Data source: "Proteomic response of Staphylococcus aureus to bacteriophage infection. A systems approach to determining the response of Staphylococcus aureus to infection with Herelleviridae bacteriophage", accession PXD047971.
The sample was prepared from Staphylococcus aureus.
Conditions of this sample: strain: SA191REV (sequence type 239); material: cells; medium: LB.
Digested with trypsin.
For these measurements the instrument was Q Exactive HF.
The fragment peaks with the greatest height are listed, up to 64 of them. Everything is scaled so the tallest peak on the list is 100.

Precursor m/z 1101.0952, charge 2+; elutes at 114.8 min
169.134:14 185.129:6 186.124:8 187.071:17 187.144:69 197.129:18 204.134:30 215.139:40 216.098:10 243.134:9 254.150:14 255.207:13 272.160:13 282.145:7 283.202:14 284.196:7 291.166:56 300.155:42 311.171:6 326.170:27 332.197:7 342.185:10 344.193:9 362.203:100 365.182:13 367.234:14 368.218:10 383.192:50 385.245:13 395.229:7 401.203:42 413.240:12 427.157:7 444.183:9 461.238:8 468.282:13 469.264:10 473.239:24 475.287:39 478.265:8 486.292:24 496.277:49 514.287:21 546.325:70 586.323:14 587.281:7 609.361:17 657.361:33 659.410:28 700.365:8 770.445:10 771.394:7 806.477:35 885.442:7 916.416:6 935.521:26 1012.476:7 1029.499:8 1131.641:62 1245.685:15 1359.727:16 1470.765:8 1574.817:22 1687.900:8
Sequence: TIEGLLSQNNPVEFIAIASGK (0.99)
Modifications: none; Calculated mass: 2200.1739 Da; Stretches of unproven order: T1-I2, E3-G4, S7-Q8, P11-V12, G20-K21
Ion assignments:
* 185.129 = int. IA
* 186.124 = y2-H2O
* 187.071 = int. EG
* 187.144 = a2
* 197.129 = b2-H2O
* 204.134 = y2
* 215.139 = b2
* 216.098 = int. SQ
* 243.134 = int. IE
* 254.150 = int. IAS-H2O
* 272.160 = int. IAS
* 282.145 = int. IEG-H2O
* 284.196 = int. GLL
* 291.166 = y3
* 300.155 = int. IEG
* 311.171 = int. NPV
* 326.170 = b3-H2O
* 332.197 = int. FIA
* 344.193 = y4-H2O
* 362.203 = y4
* 383.192 = b4-H2O
* 401.203 = b4
* 413.240 = int. IEGL
* 444.183 = int. SQNN
* 461.238 = int. EFIA
* 473.239 = int. PVEF
* 475.287 = y5
* 486.292 = a5
* 496.277 = b5-H2O
* 514.287 = b5
* 546.325 = y6
* 586.323 = int. PVEFI
* 609.361 = b6-H2O
* 657.361 = int. PVEFIA
* 659.410 = y7
* 806.477 = y8
* 935.521 = y9
* 1131.641 = y11
* 1245.685 = y12
* 1359.727 = y13
* 1470.765 = y14-NH3
* 1574.817 = y15
* 1687.900 = y16